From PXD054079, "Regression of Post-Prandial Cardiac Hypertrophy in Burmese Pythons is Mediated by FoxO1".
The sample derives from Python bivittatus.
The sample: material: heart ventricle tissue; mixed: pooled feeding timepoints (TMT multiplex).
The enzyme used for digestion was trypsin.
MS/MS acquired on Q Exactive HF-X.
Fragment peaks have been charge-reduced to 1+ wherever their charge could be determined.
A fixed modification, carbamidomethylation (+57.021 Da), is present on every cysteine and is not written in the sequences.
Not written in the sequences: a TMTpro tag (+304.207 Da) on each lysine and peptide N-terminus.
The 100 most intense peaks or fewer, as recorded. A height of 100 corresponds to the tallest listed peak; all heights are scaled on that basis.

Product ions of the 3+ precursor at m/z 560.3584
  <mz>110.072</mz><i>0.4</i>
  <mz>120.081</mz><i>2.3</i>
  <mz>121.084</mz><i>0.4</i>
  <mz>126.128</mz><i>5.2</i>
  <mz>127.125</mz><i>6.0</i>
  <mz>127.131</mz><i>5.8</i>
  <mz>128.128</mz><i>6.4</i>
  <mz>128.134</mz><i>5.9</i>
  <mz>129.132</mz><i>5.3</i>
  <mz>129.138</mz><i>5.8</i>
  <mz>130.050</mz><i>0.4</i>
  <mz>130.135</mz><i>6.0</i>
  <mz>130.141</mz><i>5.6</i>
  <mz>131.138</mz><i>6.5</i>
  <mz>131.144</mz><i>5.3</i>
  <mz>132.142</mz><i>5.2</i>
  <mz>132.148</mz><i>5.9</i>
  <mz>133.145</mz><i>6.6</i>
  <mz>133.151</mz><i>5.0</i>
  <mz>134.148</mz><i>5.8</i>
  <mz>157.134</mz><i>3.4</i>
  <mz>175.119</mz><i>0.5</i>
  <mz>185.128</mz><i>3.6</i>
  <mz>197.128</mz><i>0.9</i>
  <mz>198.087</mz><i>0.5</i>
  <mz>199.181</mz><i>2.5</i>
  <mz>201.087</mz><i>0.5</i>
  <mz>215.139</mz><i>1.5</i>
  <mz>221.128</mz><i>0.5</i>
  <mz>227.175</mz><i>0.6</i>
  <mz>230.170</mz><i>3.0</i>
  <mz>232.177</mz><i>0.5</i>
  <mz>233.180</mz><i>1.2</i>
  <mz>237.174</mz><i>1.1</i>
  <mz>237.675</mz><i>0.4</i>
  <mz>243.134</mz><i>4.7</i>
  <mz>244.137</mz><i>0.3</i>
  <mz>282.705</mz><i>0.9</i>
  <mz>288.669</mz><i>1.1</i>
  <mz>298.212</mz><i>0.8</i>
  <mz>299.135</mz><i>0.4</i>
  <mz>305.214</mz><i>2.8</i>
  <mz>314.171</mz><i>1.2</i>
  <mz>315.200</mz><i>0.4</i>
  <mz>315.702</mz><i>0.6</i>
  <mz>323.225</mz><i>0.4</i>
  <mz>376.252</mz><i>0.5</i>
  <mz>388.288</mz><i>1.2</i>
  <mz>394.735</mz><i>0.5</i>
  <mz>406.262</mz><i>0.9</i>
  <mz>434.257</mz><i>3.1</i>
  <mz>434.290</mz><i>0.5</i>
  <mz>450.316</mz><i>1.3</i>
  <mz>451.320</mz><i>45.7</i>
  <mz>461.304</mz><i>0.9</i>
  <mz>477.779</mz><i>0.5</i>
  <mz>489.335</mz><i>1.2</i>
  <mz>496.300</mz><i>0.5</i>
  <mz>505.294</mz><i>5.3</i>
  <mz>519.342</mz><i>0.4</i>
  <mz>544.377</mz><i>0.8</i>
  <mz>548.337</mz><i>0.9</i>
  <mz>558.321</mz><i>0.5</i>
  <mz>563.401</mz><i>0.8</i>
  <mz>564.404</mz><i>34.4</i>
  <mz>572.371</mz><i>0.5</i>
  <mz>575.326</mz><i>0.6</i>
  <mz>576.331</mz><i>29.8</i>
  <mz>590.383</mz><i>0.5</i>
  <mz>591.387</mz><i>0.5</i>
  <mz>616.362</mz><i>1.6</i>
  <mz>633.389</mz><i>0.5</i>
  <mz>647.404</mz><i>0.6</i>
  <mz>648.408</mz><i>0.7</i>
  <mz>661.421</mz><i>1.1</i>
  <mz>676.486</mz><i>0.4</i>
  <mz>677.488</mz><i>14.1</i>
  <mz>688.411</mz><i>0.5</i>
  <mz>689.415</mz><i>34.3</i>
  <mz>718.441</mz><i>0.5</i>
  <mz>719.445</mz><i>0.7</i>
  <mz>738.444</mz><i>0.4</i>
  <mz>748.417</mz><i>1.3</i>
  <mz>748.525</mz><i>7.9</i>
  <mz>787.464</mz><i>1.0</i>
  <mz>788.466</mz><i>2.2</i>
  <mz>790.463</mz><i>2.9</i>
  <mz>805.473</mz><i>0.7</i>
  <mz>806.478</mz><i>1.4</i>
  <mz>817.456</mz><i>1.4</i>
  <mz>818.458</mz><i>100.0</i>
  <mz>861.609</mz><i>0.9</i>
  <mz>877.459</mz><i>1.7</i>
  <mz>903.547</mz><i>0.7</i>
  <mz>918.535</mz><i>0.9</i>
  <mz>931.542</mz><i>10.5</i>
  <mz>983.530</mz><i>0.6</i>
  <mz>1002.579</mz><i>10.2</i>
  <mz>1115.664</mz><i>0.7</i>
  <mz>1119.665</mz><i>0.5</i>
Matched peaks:
reporter ion	126.128
reporter ion	127.125
reporter ion	127.131
reporter ion	128.128
reporter ion	128.134
reporter ion	129.132
reporter ion	129.138
reporter ion	130.135
reporter ion	130.141
reporter ion	131.138
reporter ion	131.144
reporter ion	132.142
reporter ion	132.148
reporter ion	133.145
reporter ion	133.151
reporter ion	134.148
int(AL-CO)	157.134
int(AL)	185.128
int(LI-CO)	199.181
int(LE-CO)	215.139
int(LI)	227.175
int(LE)	243.134
int(LE) M+1	244.137
y2^2+	282.705
int(IAL)	298.212
whole tag	305.214
int(ALE)	314.171
a1	406.262
b1	434.257
y1-NH3	434.290
y1	451.320
b2	505.294
a3	548.337
b3-H2O	558.321
y2	564.404
b3	576.331
a4	661.421
y3	677.488
b4	689.415
y4	748.525
a5	790.463
b5	818.458
y5	861.609
a6	903.547
b6	931.542
b7	1002.579
b8	1115.664
Proposed sequence: EAALEIALIK (prob. 99%)
Modifications: only the fixed ones; Elemental formula: C65[13C]14H137N13[15N]4O21; Monoisotopic mass: 1678.0526 Da; Matched intensity: 91%; From protein: Acyl-CoA dehydrogenase family member 10 (ACAD10, A0A9F3W271); Protein positions: 1003-1012; Species: Python bivittatus; Precursor neutral mass: 1678.053 Da; Order taken from the database: none